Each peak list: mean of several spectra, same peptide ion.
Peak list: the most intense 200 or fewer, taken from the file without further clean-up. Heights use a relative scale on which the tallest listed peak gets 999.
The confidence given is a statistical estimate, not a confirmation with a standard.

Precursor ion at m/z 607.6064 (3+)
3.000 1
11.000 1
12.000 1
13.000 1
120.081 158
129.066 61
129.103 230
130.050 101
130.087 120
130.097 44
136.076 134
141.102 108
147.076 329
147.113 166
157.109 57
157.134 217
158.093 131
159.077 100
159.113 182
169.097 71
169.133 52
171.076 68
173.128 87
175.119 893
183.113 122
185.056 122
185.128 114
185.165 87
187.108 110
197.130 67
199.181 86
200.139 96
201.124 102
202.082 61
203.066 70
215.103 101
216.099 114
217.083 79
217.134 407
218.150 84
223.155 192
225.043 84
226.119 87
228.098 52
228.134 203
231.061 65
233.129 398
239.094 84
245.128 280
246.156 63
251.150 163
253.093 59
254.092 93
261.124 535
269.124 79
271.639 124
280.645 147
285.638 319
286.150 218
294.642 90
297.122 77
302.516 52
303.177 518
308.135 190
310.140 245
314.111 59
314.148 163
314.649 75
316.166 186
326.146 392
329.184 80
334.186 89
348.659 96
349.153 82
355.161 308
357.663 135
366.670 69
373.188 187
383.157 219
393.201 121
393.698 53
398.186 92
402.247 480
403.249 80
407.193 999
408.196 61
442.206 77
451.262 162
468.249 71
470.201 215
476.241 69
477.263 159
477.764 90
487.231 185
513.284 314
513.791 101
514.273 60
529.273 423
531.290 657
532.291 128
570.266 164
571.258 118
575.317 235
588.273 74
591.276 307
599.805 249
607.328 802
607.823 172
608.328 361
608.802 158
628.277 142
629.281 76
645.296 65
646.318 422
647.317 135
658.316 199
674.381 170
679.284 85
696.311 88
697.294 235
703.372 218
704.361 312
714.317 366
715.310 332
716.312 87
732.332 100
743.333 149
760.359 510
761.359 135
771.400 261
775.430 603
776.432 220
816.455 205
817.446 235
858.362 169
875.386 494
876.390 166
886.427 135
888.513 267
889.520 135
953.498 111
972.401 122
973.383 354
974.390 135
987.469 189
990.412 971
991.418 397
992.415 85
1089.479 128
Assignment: PFAGNTGSVDDNDEVQR (prob. 99%)
Ions assigned: y1 +R at 175.119; y2 +Q at 303.177; y3 +V at 402.247; y4 +E at 531.290; y5 +D at 646.318; y6 +N at 760.359; y7 +D at 875.386; y8 +D at 990.412; y9 +V at 1089.479; b2 +PF at 245.128; b3 +A at 316.166; b4 +G at 373.188; b5 +N at 487.231; b6 +T at 588.273; b7 +G at 645.296; b8 +S at 732.332; y1-H2O at 157.109; y1-NH3 at 158.093; y2-NH3 at 286.150; y4-H2O at 513.284; y6-NH3 at 743.333; y7-NH3 at 858.362; y8-H2O at 972.401; y8-NH3 at 973.383; b5-NH3 at 470.201; b6-H2O at 570.266; b7-NH3 at 628.277; b8-H2O at 714.317; b8-NH3 at 715.310; a2 at 217.134; int(AG) at 129.066; int(TG) at 159.077; int(SV-CO) at 159.113; int(SV-H2O) at 169.097; int(SV) at 187.108; int(VQ-CO) at 200.139; int(DD-CO) at 203.066; int(VD) at 215.103; int(NT) at 216.099; int(VQ) at 228.134; int(DD) at 231.061; F immonium at 120.081; y3 isotope at 403.249; y4 isotope at 532.291; b7-NH3 isotope at 629.281; y5 isotope at 647.317; b8-NH3 isotope at 716.312; y6 isotope at 761.359; y7 isotope at 876.390; y8-NH3 isotope at 974.390; y8 isotope at 991.418; y8 2nd isotope at 992.415

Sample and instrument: The sample originates from Escherichia coli. MS/MS fragmentation: HCD.